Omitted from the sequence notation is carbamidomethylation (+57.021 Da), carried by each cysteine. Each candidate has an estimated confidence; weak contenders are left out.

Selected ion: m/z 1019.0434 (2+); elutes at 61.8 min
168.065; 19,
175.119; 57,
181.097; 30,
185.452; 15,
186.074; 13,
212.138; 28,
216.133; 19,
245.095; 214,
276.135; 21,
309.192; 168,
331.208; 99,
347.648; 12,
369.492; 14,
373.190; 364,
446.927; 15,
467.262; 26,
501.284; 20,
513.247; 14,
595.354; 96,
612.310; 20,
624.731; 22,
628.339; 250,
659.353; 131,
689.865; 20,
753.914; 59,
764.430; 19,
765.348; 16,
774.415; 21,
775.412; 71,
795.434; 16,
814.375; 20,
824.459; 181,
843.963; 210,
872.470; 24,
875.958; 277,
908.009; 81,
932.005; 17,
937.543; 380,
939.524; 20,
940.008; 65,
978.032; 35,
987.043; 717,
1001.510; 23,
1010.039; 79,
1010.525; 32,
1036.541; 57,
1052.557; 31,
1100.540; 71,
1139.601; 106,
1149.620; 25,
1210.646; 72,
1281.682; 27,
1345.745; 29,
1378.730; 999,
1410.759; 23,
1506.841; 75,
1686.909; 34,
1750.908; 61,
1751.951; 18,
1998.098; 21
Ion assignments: 1378.730 = y14 | 987.043 = prec-CH4SO^2 | 937.543 = y9 | 373.190 = int KPM(ox) | 875.958 = y17^2 | 628.339 = y6 | 245.095 = int PM(ox) | 843.963 = y17-CH4SO^2 | 824.459 = y8 | 659.353 = b6 | 1139.601 = y11 | 331.208 = y3 | 595.354 = b6-CH4SO | 908.009 = y18-CH4SO^2 | 1010.039 = prec-H2O^2 | 1506.841 = y15 | 1210.646 = y12 | 1100.540 = b11 | 940.008 = y18^2 | 1750.908 = y17 | 175.119 = y1 | 1036.541 = b11-CH4SO | 1686.909 = y17-CH4SO | 1010.525 = prec-NH3^2 | 1345.745 = b14-CH4SO | 1281.682 = y13 | 467.262 = b5-CH4SO | 1149.620 = b12-CH4SO | 276.135 = int M(ox)K | 501.284 = int KPM(ox)K | 689.865 = y14^2 | 216.133 = int SK | 513.247 = b5-H2O
Possible identities: {"ASKPM(ox)KPAASDLPVPAEGVR": "almost certain"}
Calculated mass: 2036.0725 Da
Precursor error: -0.1 ppm
Intensity explained: 86%
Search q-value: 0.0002
Observed mass: 2036.072 Da
Order taken from the database: A1-S2, P4-M5, S10-D11, P13-V14, P15-E17, G18-V19

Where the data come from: Sample origin: Mus musculus. Anti-Anks3 immunoprecipitation with Protein G magnetic beads; SDS-PAGE, 75 kDa band excised, in-gel reduction, alkylation and trypsin digestion; nanoACQUITY C18 nanoLC, Orbitrap HCD MS/MS, label-free quantitation, triplicate injections. Cleavage enzyme: trypsin. Acquisition instrument: Q Exactive Plus.